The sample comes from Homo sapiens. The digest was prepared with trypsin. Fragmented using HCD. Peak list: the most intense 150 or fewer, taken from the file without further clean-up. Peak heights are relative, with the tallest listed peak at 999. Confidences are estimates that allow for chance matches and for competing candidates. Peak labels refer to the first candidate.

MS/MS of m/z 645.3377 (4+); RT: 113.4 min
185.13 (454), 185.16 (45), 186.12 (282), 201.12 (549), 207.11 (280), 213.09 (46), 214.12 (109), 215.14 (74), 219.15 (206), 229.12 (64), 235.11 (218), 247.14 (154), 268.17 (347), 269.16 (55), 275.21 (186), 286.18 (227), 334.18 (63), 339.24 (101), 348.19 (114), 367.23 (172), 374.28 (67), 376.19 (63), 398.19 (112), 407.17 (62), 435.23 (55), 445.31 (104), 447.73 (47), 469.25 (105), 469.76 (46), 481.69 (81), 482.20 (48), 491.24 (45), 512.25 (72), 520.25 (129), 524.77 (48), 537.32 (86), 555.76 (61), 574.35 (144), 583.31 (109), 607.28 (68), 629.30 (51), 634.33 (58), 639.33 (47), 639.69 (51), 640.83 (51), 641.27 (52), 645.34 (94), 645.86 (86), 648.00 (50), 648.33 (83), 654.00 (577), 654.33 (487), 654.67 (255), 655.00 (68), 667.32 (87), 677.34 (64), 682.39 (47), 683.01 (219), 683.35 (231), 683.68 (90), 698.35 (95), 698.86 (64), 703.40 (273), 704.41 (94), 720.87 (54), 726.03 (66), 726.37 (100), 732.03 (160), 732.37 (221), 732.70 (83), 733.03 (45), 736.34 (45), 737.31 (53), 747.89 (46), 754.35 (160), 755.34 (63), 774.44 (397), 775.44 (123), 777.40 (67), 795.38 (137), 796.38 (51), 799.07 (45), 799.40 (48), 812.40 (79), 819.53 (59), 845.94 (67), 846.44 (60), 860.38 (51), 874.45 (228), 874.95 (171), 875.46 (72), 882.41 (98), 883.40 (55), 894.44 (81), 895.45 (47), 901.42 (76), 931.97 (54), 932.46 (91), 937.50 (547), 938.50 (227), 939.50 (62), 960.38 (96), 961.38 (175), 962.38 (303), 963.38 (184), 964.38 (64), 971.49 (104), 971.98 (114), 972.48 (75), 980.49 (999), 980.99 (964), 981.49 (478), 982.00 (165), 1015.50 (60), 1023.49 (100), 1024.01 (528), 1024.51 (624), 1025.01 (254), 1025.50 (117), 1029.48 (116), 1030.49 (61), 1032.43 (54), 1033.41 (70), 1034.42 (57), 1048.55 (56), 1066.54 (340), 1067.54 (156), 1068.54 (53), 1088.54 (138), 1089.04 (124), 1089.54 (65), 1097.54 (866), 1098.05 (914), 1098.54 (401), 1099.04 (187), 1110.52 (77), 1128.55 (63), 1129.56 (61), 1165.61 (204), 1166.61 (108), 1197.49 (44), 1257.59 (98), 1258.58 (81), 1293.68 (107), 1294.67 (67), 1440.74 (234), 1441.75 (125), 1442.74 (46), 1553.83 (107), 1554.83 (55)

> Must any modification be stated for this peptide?
Yes, list deamidation on Q18.

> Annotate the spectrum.
275.21	y2 +KK
374.28	y3 +V
445.31	y4 +A
574.35	y5 +E
703.40	y6 +Q(deam)
774.44	y7 +A
937.50	y8 +Y
469.25	y8++
1066.54	y9 +E
1165.61	y10 +V
583.31	y10++
1293.68	y11 +Q
1440.74	y12 +F
720.87	y12++
1553.83	y13 +L
845.94	y14++ +H
874.45	y15++ +G
931.97	y16++ +D
980.49	y17++ +P
654.00	y17+++
1024.01	y18++ +S
683.01	y18+++
1097.54	y19++ +F
732.03	y19+++
185.13	b2 +AI
286.18	b3 +T
524.77	y9-H2O++
971.49	y17-H2O++
1015.50	y18-NH3++
1088.54	y19-H2O++
268.17	b3-H2O
367.23	b4-H2O
634.33	b12-H2O++
747.89	b14-H2O++
812.40	b15-H2O++
894.44	b16-NH3++
640.83	precursor-H2O++++
645.34	precursor++++
201.12	internal TV
207.11	internal FS-CO
213.09	internal PD
215.14	internal IT
219.15	internal VF-CO
229.12	internal VE
235.11	internal FS
247.14	internal VF
334.18	internal VFS
348.19	internal TVF
407.17	internal PDGH
435.23	internal TVFS
520.25	internal PDGHL
667.32	internal PDGHLF
469.76	y8++ 13C
654.33	y17+++ 13C
654.67	y17+++ 13C2
655.00	y17+++ 13C3
683.35	y18+++ 13C
683.68	y18+++ 13C2
704.41	y6 13C
732.37	y19+++ 13C
732.70	y19+++ 13C2
733.03	y19+++ 13C3
775.44	y7 13C
846.44	y14++ 13C
874.95	y15++ 13C
875.46	y15++ 13C2
938.50	y8 13C
939.50	y8 13C2
980.99	y17++ 13C
981.49	y17++ 13C2
982.00	y17++ 13C3
1024.51	y18++ 13C
1025.01	y18++ 13C2
1025.50	y18++ 13C3
1067.54	y9 13C
1068.54	y9 13C2
1089.04	y19-H2O++ 13C
1089.54	y19-H2O++ 13C2
1098.05	y19++ 13C
1098.54	y19++ 13C2
1099.04	y19++ 13C3
1166.61	y10 13C
1294.67	y11 13C
1441.75	y12 13C
1442.74	y12 13C2
1554.83	y13 13C

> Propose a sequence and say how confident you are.
AITVFSPDGHLFQVEYAQ(deam)EAVKK (99%)

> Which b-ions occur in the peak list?
b2 and b3.

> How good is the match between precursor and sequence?
The calculated m/z equals 645.3352; accordingly, the error equals +3.9 ppm.

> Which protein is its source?
Proteasome subunit alpha-type 8 (PSMA8, Q8TAA3), residues 8 to 30 (not unique: other genes encoding it, 1).